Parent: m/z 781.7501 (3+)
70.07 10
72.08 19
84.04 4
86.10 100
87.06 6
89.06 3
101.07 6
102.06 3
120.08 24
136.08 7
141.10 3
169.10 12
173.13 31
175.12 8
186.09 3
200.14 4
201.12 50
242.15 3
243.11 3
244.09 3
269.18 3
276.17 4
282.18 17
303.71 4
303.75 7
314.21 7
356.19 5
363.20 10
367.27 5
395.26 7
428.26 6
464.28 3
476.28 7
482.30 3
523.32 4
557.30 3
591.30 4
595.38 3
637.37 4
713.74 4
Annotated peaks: y1+ (175.12); y2+ (276.17); y3+ (363.20); y4+ (476.28); y5+ (591.30); b2+ (201.12); b3+ (314.21); b5+ (482.30); b6+ (595.38); b5-H2O+ (464.28); a2+ (173.13); int(PA-CO) (141.10); int(PA) (169.10); int(GQ) (186.09); int(IQ) (242.15); int(QN) (243.11); int(QD) (244.09); int(LPA) (282.18); int(IQN) (356.19); int(LLPA) (395.26); int(PALIQ) (523.32); int(PALIQN) (637.37); P immonium (70.07); Q-NH3 immonium (84.04); L/I immonium (86.10); N immonium (87.06); Q immonium (101.07); F immonium (120.08)
Sequences that fit:
- SLLPALIQNIFNGQDQDLSTR (confidence 0.90)
Theoretical neutral mass: 2342.2230 Da
Precursor mass error: +2.3 ppm
Bonds covered: 9 of 20
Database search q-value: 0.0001
Residues whose order the peaks leave open: S1-L2, P4-A5, I7-Q16

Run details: Source species: Fructobacillus tropaeoli. Cell-free extract separated by SEC (Superdex 200) with ICP-MS detection of Se; main peak collected, reduced (DTT), alkylated (iodoacetamide), trypsin digested on filter; nanoLC C18 90 min gradient, Q Exactive HF MS/MS. Sample conditions: strain: CRL 2034; material: cell-free extract; medium: MRSf; time: 24 h growth; extract: size-exclusion chromatography selenium peak fraction, trypsin digest. The protease used was trypsin. Tandem mass spectra were obtained on Q Exactive HF by means of HCD fragmentation.